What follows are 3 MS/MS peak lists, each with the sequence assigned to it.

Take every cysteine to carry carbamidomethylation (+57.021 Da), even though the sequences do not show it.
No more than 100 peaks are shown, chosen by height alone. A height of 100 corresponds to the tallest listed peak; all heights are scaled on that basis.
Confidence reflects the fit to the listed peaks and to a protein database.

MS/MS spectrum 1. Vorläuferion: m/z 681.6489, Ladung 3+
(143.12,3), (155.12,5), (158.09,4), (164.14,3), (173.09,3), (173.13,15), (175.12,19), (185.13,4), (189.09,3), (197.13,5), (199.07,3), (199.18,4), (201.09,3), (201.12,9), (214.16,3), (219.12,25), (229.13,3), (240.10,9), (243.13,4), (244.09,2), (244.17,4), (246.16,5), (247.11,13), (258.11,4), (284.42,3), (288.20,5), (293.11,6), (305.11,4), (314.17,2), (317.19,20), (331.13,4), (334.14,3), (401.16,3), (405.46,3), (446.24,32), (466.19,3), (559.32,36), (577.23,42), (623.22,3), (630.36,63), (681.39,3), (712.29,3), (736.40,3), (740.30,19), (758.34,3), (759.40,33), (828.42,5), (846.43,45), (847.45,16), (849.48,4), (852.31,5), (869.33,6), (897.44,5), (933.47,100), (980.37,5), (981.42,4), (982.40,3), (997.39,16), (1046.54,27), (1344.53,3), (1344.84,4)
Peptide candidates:
1. M[Oxidation]VSNEYEQLSSEALEAAR 0.99
Calculated mass: 2041.9262 Da
Precursor mass error: -0.7 ppm
Organism: Verticillium dahliae
Peak identities: 158.09 y1-NH3+ | 173.09 internal EA-CO | 173.13 internal LS-CO | 175.12 y1+ | 185.13 internal AL | 201.09 internal EA | 201.12 internal LS | 219.12 a2+ | 229.13 y2-NH3+ | 240.10 internal EQ-H2O | 243.13 internal LE | 244.09 internal NE | 246.16 y2+ | 247.11 b2+ | 258.11 internal EQ | 293.11 internal EY | 314.17 internal EAL | 317.19 y3+ | 331.13 internal SNE | 334.14 b3+ | 446.24 y4+ | 559.32 y5+ | 577.23 b5+ | 630.36 y6+ | 712.29 a6+ | 740.30 b6+ | 759.40 y7+ | 828.42 y8-H2O+ | 846.43 y8+ | 852.31 b7-NH3+ | 869.33 b7+ | 933.47 y9+ | 980.37 b8-NH3+ | 997.39 b8+ | 1046.54 y10+

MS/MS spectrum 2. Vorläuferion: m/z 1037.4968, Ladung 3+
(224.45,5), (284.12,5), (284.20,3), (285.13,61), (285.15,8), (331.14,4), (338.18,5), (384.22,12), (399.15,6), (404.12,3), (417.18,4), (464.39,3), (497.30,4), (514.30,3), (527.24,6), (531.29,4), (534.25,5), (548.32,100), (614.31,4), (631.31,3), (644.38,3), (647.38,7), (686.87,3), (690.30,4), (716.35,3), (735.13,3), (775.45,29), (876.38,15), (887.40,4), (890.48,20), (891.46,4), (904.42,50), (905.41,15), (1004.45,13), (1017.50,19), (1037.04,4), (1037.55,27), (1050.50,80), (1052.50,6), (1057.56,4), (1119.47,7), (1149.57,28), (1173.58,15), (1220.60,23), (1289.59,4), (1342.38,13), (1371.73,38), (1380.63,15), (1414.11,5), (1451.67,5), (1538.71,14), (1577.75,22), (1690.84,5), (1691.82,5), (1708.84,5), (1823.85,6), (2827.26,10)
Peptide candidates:
1. LGIPGEDKYWQN[Deamidated]GISACAVCDGAVPIYR 0.85
Calculated mass: 3109.4637 Da
Precursor mass error: +1.6 ppm
Organism: Verticillium dahliae
Peak identities: 284.12 internal PGE | 284.20 b3+ | 331.14 internal CAV | 338.18 y2+ | 399.15 internal PGED | 404.12 internal CDGA | 527.24 internal PGEDK | 531.29 y4-NH3+ | 548.32 y4+ | 647.38 y5+ | 775.45 y7+ | 890.48 y8+ | 1050.50 y9+ | 1149.57 y10+ | 1220.60 y11+ | 1380.63 y12+ | 1451.67 y13+ | 1538.71 y14+ | 1708.84 y16+ | 1823.85 y17+ | 2827.26 y25+

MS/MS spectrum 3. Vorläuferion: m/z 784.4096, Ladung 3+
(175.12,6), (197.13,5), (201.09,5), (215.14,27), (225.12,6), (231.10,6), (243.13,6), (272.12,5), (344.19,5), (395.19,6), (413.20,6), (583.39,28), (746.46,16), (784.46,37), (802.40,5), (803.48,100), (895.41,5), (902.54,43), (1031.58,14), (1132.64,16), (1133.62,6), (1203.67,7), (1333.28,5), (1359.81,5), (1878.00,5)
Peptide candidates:
1. ELTSVAEAEAFATEVGYPVLVR 0.90
Calculated mass: 2350.2056 Da
Precursor mass error: +0.6 ppm
Organism: Verticillium dahliae
Peak identities: 175.12 y1+ | 197.13 internal PV | 201.09 internal AE | 215.14 a2+ | 225.12 b2-H2O+ | 231.10 internal TE | 243.13 b2+ | 272.12 internal AEA | 344.19 b3+ | 413.20 b4-H2O+ | 583.39 y5+ | 746.46 y6+ | 803.48 y7+ | 902.54 y8+ | 1031.58 y9+ | 1132.64 y10+ | 1203.67 y11+

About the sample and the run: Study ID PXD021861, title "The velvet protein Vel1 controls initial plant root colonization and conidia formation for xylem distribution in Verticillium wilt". The sample comes from Verticillium dahliae JR2. The study characterises the four velvet proteins of the plant-pathogenic fungus Verticillium dahliae (Vel1, Vel2, Vel3, Vos1) in development, secondary metabolism and tomato infection. For the proteomics part, GFP-tagged velvet proteins were affinity-purified from vegetative mycelium with GFP-Trap beads and compared with free GFP and wild-type controls to find interaction partners. The digest was prepared with trypsin. Instrument | Q Exactive HF. Note that fragments of known charge are reported as if singly charged.